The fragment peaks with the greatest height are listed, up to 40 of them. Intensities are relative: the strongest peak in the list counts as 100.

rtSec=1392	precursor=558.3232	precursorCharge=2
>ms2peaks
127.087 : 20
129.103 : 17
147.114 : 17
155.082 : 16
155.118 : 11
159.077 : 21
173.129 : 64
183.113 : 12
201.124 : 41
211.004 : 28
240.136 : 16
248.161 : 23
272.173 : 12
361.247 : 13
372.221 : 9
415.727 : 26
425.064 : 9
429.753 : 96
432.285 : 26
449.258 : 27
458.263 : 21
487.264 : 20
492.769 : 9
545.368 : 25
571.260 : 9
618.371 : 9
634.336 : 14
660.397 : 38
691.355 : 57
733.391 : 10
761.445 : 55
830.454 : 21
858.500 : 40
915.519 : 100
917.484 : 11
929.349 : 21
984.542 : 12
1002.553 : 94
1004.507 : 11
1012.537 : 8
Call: LSGPTDIALTK (prob. 99%)
Modifications: none
Elemental formula: C49H86N12O17
Calculated monoisotopic mass: 1114.6234 Da
Error: +7.6 ppm
Share of listed intensity explained: 72%
Source protein: Adenylosuccinate synthetase (purA, A0A4P6HPE7)
Order not fixed by the main ion series: none
Assigned peaks: 915.52 = y9 | 429.75 = y8²⁺ | 1002.55 = y10 | 173.13 = a2 | 761.45 = y7 | 201.12 = b2 | 858.50 = y8 | 660.40 = y6 | 449.26 = y9-H2O²⁺ | 432.29 = y4 | 545.37 = y5 | 248.16 = y2 | 458.26 = y9²⁺ | 127.09 = internal GP-CO | 129.10 = y1-H2O | 147.11 = y1 | 155.08 = internal GP | 240.14 = b3-H2O | 361.25 = y3 | 984.54 = y10-H2O | 183.11 = b2-H2O | 372.22 = y7-H2O²⁺
Likely also present: LSSPDGVAMIK [z=2] - 618.37 = y6 | 733.39 = y7 | 830.45 = y8 | 917.48 = y9 | 1004.51 = y10

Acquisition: Experimental condition: material: cells; genotype: wild type; treatment: electron donor: methanol; dose: 20 mM; medium: sulfate basal medium with cobalt and vitamin B12; time: mid-exponential phase. Proteins were cut into peptides with trypsin. These are HCD spectra acquired on Orbitrap Exploris 480.